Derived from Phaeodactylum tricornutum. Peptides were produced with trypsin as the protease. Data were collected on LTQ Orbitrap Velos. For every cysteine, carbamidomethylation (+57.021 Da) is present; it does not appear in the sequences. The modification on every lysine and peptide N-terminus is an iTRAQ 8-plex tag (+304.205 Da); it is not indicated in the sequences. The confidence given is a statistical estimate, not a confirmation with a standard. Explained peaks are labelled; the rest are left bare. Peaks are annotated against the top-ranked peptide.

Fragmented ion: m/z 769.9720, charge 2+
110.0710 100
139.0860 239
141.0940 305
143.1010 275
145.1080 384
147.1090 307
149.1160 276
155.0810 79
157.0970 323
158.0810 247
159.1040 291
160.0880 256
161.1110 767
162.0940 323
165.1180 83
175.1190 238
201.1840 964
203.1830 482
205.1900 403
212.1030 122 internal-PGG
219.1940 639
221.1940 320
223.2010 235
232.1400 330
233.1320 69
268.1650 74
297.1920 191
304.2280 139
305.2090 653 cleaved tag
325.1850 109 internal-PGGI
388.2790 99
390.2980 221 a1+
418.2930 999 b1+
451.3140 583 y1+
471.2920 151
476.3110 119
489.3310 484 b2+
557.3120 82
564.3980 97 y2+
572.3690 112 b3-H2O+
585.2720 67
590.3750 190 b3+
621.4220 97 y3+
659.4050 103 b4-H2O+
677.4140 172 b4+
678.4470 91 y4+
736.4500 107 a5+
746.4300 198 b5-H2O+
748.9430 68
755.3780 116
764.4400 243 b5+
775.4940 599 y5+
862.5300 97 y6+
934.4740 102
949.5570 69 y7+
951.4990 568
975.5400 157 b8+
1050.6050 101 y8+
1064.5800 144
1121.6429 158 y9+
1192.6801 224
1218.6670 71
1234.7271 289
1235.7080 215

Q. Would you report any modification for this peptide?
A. No, nothing to report.

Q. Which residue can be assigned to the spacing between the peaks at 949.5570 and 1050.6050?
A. The step is 101.0480; threonine (T) has residue mass 101.0477 and matches it.

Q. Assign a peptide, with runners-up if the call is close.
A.
1. IATSSPGGIK | 0.99

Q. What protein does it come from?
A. Succinate dehydrogenase [ubiquinone] cytochrome b small subunit (PTTT1_LOCUS25552, A0A8J9T6V0), residues 123 to 132.

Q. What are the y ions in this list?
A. y1, y2, y3, y4, y5, y6, y7, y8 and y9.